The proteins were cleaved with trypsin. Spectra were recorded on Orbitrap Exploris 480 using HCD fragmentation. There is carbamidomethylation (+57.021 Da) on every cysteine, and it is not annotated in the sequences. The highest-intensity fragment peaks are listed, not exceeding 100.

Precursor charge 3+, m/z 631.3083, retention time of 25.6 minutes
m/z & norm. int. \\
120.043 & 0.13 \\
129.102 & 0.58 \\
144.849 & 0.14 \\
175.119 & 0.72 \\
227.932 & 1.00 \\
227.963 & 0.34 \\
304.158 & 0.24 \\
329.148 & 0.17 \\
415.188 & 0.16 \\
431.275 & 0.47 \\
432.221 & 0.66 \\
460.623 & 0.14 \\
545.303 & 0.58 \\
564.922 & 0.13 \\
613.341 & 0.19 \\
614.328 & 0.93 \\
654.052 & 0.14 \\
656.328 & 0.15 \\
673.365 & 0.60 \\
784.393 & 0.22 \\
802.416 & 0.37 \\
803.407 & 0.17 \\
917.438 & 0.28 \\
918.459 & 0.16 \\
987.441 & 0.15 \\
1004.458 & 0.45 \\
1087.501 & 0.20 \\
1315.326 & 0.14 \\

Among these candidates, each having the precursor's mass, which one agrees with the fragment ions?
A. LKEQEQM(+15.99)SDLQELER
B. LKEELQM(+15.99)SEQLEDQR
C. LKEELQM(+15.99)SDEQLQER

Chosen: C (LKEELQM(+15.99)SDEQLQER). Counting the matched b and y ions gives 2 for A, 3 for B and 8 for C.

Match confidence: near certain
Assigned peaks: 175.119: y1 | 304.158: y2 | 432.221: y3 | 545.303: y4 | 673.365: y5 | 802.416: y6 | 917.438: y7 | 1004.458: y8 | 415.188: y3-NH3 | 656.328: y5-NH3 | 784.393: y6-H2O | 987.441: y8-NH3 | 1087.501: y9-CH4SO